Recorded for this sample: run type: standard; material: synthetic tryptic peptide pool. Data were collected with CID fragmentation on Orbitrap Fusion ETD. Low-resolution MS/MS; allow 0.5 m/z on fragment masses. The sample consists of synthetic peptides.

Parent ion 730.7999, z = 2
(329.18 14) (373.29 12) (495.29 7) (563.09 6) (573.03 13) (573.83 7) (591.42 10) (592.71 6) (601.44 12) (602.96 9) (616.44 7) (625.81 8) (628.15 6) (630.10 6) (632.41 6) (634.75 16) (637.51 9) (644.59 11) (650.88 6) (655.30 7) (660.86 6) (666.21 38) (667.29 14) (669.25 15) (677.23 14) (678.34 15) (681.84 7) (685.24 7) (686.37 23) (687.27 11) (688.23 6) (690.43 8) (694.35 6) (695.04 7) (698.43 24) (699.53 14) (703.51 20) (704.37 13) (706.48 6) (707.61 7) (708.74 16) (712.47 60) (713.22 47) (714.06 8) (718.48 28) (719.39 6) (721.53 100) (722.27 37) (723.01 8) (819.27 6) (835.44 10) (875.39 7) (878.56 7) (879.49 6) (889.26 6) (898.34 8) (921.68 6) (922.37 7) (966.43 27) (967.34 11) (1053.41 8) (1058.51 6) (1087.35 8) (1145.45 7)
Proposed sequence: C(cam)NQC(cam)GKAFSQSSS
Match confidence: almost certain, 99%
Chemical formula: C56H89N19O23S2; Mass error: +2.2 ppm; Intensity explained: 24%; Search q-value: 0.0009
Peaks accounted for: y5 = 495.29 | b4 = 563.09 | b10++ = 591.42 | y12++ = 650.88 | b12++ = 678.34 | p-H2O++ = 721.53 | b7 = 819.27 | y9 = 898.34 | b8 = 966.43 | b8 isotope = 967.34 | b9 = 1053.41 | y10 = 1058.51